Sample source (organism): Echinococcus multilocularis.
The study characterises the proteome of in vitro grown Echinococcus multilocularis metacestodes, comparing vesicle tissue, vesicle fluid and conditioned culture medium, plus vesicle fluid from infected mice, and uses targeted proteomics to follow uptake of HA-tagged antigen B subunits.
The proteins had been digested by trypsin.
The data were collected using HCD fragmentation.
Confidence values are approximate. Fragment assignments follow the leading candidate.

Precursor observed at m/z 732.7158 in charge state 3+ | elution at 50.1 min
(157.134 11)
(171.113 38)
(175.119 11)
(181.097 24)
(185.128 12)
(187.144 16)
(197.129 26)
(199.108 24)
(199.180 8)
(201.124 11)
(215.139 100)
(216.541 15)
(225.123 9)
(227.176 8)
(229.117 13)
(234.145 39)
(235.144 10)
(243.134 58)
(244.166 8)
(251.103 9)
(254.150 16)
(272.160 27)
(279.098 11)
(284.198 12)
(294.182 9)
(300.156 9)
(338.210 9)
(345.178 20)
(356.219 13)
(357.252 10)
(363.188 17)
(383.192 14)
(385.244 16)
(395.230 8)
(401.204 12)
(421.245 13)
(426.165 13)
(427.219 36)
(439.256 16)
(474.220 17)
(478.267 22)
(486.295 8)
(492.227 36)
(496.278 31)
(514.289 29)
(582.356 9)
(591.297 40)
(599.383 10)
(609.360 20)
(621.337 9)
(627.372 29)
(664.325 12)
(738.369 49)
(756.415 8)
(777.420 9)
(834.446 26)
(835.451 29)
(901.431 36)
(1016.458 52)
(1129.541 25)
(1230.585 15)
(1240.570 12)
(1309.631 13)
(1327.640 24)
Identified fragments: GI internal 171.113, PT-H2O internal 181.097, PT internal 199.108, IL-CO internal 199.180, LD-CO internal 201.124, a_2 215.139, b_2-H2O 225.123, IL internal 227.176, LD internal 229.117, y_2 234.145, b_2 243.134, DY-CO internal 251.103, LTG-H2O internal 254.150, LTG internal 272.160, DY internal 279.098, GIL internal 284.198, b_3-H2O 338.210, y_3-H2O 345.178, b_3 356.219, y_3 363.188, ILTG internal 385.244, DYF internal 426.165, PTLD internal 427.219, b_4-H2O 439.256, y_4-H2O 474.220, a_5 486.295, y_4 492.227, b_5-H2O 496.278, b_5 514.289, y_5 591.297, b_6-H2O 609.360, b_6 627.372, y_11^2+ 664.325, y_6 738.369, y_7 901.431, y_8 1016.458, y_9 1129.541, y_10 1230.585, y_11-H2O 1309.631, y_11 1327.640
Match: EILTGILEPTLDYFVEESK, probability 99%
Elemental formula: C101H158N20O34 | Precursor error: +0.3 ppm | Organism: Echinococcus multilocularis | Order not fixed by the main ion series: E1-I2, T4-G5, L7-E8, S18-K19